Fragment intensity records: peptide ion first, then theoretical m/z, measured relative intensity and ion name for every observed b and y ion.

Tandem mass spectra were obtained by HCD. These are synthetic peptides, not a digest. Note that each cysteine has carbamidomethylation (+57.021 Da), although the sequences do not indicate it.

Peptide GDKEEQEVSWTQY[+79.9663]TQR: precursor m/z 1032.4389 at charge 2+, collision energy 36
175.119=340 [y1]
301.151=90 [b3]
303.178=90 [y2]
404.225=190 [y3]
430.193=340 [b4]
559.236=80 [b5]
647.255=260 [y4]
687.294=70 [b6]
775.313=90 [y5]
816.337=70 [b7]
876.361=549 [y6]
1062.440=350 [y7]
1149.472=999 [y8]
1248.541=440 [y9]
1377.583=100 [y10]

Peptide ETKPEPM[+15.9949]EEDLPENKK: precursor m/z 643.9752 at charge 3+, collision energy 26
147.113=20 [y1]
231.098=40 [b2]
308.177=330 [y5 2+]
359.193=30 [b3]
364.719=280 [y6 2+]
389.251=30 [y3]
415.192=20 [b7 2+]
422.232=40 [y7 2+]
486.753=100 [y8 2+]
518.293=40 [y4]
544.234=20 [b9 2+]
551.275=80 [y9 2+]
585.288=90 [b5]
601.748=70 [b10 2+]
615.346=879 [y5]
673.319=599 [y11 2+]
728.430=150 [y6]
786.367=999 [y13 2+]
843.457=340 [y7]
850.414=160 [y14 2+]
892.406=40 [b15 2+]
972.500=130 [y8]
1101.542=110 [y9]
1202.488=110 [b10]

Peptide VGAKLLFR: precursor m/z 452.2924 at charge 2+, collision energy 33
157.097=240 [b2]
175.119=420 [y1]
228.134=40 [b3]
322.187=200 [y2]
338.729=160 [y5 2+]
374.247=130 [y6 2+]
402.758=699 [y7 2+]
435.271=539 [y3]
469.313=70 [b5]
548.355=999 [y4]
676.450=320 [y5]
747.488=210 [y6]
804.509=579 [y7]

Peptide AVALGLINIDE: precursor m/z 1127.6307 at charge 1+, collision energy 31
148.060=10 [y1]
171.113=110 [b2]
242.150=490 [b3]
263.087=60 [y2]
355.234=519 [b4]
376.171=60 [y3]
412.255=799 [b5]
490.214=60 [y4]
525.340=999 [b6]
603.298=40 [y5]
638.424=190 [b7]
752.466=150 [b8]
865.551=120 [b9]
886.488=20 [y8]

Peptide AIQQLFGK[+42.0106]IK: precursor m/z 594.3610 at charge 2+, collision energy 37
147.113=340 [y1]
185.128=380 [b2]
260.197=450 [y2]
313.187=280 [b3]
317.700=30 [y5 2+]
430.302=210 [y3]
441.246=160 [b4]
487.324=899 [y4]
554.330=50 [b5]
634.392=999 [y5]
747.476=589 [y6]
875.535=210 [y7]
1003.594=140 [y8]

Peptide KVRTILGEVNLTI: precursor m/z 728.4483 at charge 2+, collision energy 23
132.102=10 [y1]
233.150=210 [y2]
346.234=30 [y3]
384.272=10 [b3]
460.277=30 [y4]
498.814=50 [b9 2+]
555.835=380 [b10 2+]
559.345=20 [y5]
612.377=959 [b11 2+]
662.901=999 [b12 2+]
711.488=80 [b6]
745.409=20 [y7]
768.509=10 [b7]
858.493=10 [y8]
897.552=50 [b8]
996.620=80 [b9]
1110.663=60 [b10]
1223.747=60 [b11]

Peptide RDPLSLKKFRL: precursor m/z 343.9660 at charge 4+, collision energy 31
272.135=999 [b2]
282.187=10 [y4 2+]
288.203=30 [y2]
297.864=10 [y7 3+]
346.234=300 [y5 2+]
367.910=20 [y9 3+]
369.188=909 [b3]
402.776=110 [y6 2+]
435.271=280 [y3]
446.292=639 [y7 2+]
482.272=40 [b4]
502.834=70 [y8 2+]
563.366=589 [y4]
691.461=390 [y5]
804.545=20 [y6]
891.577=10 [y7]

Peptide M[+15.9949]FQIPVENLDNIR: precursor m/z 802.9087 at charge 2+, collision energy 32
175.119=30 [y1]
288.203=10 [y2]
295.111=190 [b2]
402.246=120 [y3]
423.170=819 [b3]
517.273=20 [y4]
535.285=50 [y9 2+]
536.254=80 [b4]
630.357=10 [y5]
744.400=60 [y6]
873.442=40 [y7]
972.511=20 [y8]
1069.564=999 [y9]
1182.648=110 [y10]
1310.706=30 [y11]

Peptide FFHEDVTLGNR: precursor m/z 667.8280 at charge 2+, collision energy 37
175.119=190 [y1]
289.162=10 [y2]
346.183=140 [y3]
432.203=290 [b3]
459.267=130 [y4]
520.760=470 [y9 2+]
560.315=280 [y5]
561.246=20 [b4]
594.294=30 [y10 2+]
659.383=589 [y6]
676.273=70 [b5]
774.410=739 [y7]
876.389=10 [b7]
903.453=999 [y8]
1040.512=280 [y9]
1187.580=20 [y10]

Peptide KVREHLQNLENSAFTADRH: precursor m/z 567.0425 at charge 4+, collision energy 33
156.077=619 [y1]
156.593=30 [y2 2+]
249.625=60 [y4 2+]
300.148=190 [y5 2+]
312.178=210 [y2]
325.690=60 [b5 2+]
335.858=10 [b8 3+]
373.552=10 [b9 3+]
373.683=160 [y6 2+]
382.232=90 [b6 2+]
384.272=20 [b3]
409.201=30 [y7 2+]
416.567=30 [b10 3+]
427.205=200 [y3]
446.262=130 [b7 2+]
454.581=30 [b11 3+]
483.592=80 [b12 3+]
498.242=579 [y4]
503.283=430 [b8 2+]
513.314=30 [b4]
559.825=410 [b9 2+]
599.290=999 [y5]
624.346=629 [b10 2+]
650.373=130 [b5]
681.368=490 [b11 2+]
724.884=290 [b12 2+]
746.358=639 [y6]
760.402=210 [b13 2+]
763.457=80 [b6]
817.395=90 [y7]
833.937=20 [b14 2+]
891.516=70 [b7]
904.427=30 [y8]
1005.559=30 [b8]
1018.470=20 [y9]
1118.643=20 [b9]

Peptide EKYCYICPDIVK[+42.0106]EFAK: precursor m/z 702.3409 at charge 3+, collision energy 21
147.113=30 [y1]
218.150=50 [y2]
365.218=20 [y3]
382.221=90 [y6 2+]
429.197=70 [b6 2+]
438.763=50 [y7 2+]
494.261=60 [y4]
509.212=200 [b7 2+]
544.803=999 [y9 2+]
581.239=30 [b4]
615.252=140 [b9 2+]
624.818=669 [y10 2+]
664.366=300 [y5]
671.794=150 [b10 2+]
681.360=20 [y11 2+]
721.328=50 [b11 2+]
744.302=100 [b5]
762.892=20 [y12 2+]
763.435=509 [y6]
857.386=310 [b6]
870.902=20 [b13 2+]
876.519=150 [y7]
924.439=30 [y14 2+]
991.546=90 [y8]
1017.417=340 [b7]
1088.599=829 [y9]
1229.497=170 [b9]
1248.629=100 [y10]
1342.581=70 [b10]

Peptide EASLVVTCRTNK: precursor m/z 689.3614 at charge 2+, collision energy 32
147.113=93 [y1]
201.087=93 [b2]
261.156=27 [y2]
288.119=266 [b3]
401.203=173 [b4]
439.729=93 [y7 2+]
489.263=93 [y8 2+]
500.271=80 [b5]
545.805=40 [y9 2+]
589.322=120 [y10 2+]
624.840=40 [y11 2+]
678.335=146 [y5]
779.383=573 [y6]
878.451=999 [y7]
977.520=586 [y8]
1090.604=107 [y9]
1117.567=133 [b10]
1177.636=67 [y10]
1231.610=40 [b11]

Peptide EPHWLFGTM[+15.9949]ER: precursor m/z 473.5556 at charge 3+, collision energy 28
175.119=60 [y1]
226.102=20 [y3 2+]
276.626=90 [y4 2+]
304.162=100 [y2]
305.137=50 [y5 2+]
364.162=20 [b3]
378.671=100 [y6 2+]
451.197=260 [y3]
528.253=50 [y8 2+]
550.241=70 [b4]
552.245=210 [y4]
609.266=949 [y5]
645.308=999 [y10 2+]
663.325=130 [b5]
756.334=150 [y6]
810.393=20 [b6]